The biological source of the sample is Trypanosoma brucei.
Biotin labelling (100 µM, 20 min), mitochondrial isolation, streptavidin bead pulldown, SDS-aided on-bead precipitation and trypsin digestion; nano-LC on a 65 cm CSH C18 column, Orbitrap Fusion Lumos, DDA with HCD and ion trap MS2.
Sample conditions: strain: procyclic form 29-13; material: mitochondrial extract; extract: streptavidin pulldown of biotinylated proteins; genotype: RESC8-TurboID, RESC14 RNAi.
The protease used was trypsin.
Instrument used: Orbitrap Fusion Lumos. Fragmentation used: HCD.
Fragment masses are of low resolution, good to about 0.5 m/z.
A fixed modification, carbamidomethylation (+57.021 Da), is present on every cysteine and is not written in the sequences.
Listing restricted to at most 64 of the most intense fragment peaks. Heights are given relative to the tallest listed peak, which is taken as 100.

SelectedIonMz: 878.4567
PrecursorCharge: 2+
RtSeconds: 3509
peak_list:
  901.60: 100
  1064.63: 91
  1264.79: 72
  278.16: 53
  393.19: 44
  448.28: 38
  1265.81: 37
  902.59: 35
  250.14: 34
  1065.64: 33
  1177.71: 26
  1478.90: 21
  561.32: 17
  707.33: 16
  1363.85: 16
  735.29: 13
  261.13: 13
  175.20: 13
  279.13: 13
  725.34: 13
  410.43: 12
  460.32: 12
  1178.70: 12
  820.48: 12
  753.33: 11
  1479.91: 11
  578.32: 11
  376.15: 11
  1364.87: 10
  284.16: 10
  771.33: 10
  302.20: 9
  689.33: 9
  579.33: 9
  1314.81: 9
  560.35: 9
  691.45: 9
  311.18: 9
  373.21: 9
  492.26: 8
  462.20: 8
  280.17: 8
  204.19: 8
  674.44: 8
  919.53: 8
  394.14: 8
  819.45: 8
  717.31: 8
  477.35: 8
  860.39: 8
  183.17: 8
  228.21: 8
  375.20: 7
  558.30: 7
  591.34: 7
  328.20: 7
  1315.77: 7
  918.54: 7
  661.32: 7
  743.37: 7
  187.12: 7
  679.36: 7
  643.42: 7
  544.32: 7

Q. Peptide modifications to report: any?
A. No, nothing to report.

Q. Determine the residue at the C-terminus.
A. The residue is arginine (R).

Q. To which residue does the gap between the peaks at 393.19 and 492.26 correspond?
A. It works out to 99.07, which fits valine (V) (residue mass 99.07).

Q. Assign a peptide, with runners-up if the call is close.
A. NYDVSIYPILTNTSR
Match confidence: very strong

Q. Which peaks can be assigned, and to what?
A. 901.60 y8, 1064.63 y9, 1264.79 y11, 278.16 b2, 393.19 b3, 1265.81 y11 iso1, 902.59 y8 iso1, 250.14 a2, 1177.71 y10, 1478.90 y13, 561.32 b5-H2O or y5-NH3, 1363.85 y12, 261.13 b2-NH3, 175.20 y1, 460.32 y4-NH3, 1178.70 b10, 1479.91 y13 iso1, 578.32 y5, 376.15 b3-NH3, 1364.87 y12 iso1, 579.33 b5, 560.35 y5-H2O, 691.45 y6, 492.26 b4, 674.44 b6-H2O or y6-NH3, 394.14 b3 iso1, 477.35 y4, 375.20 b3-H2O

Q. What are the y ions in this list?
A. y1, y4, y5, y6, y8, y9, y10, y11, y12 and y13.

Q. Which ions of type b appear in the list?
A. b2, b3, b4, b5 and b10.